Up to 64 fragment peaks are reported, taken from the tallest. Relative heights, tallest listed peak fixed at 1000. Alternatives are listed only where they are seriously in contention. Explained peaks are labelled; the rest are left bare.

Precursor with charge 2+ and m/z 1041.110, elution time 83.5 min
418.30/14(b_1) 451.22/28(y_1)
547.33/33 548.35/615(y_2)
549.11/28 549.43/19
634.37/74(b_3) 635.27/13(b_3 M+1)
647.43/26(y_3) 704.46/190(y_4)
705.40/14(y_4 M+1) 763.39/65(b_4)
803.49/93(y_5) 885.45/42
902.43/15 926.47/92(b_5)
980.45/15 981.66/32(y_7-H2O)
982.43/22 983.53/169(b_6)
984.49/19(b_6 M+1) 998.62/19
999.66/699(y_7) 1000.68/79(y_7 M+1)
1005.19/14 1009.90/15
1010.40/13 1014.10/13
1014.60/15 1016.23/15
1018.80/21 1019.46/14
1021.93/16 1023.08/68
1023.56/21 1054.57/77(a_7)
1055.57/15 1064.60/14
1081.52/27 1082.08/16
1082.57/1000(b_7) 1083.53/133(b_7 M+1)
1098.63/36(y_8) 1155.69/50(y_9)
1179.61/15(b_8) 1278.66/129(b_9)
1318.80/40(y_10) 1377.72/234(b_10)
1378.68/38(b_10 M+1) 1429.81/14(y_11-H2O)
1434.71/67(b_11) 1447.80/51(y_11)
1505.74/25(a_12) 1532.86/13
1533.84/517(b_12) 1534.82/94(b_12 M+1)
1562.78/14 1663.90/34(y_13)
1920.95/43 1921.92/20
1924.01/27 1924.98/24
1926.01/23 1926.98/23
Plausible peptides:
  (+304.21)-LTDEYGVPVVGVPK(+304.21), probability 99%
Formula: C84[13C]14H159N17[15N]4O27 | Monoisotopic mass: 2080.2065 Da | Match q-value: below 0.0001 | From protein: Pyrophosphate--fructose 6-phosphate 1-phosphotransferase (pfp, A0A291Q5P3) | Precursor neutral mass: 2080.205 Da

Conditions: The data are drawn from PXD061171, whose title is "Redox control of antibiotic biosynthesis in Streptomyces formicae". Sample organism: Streptomyces formicae. Experimental condition: material: whole-cell biomass; medium: SFM agar; time: 5 days growth. The digest was prepared with trypsin. Instrument: Orbitrap Eclipse (fragmentation by CID). Fragment tolerance: 0.5 m/z.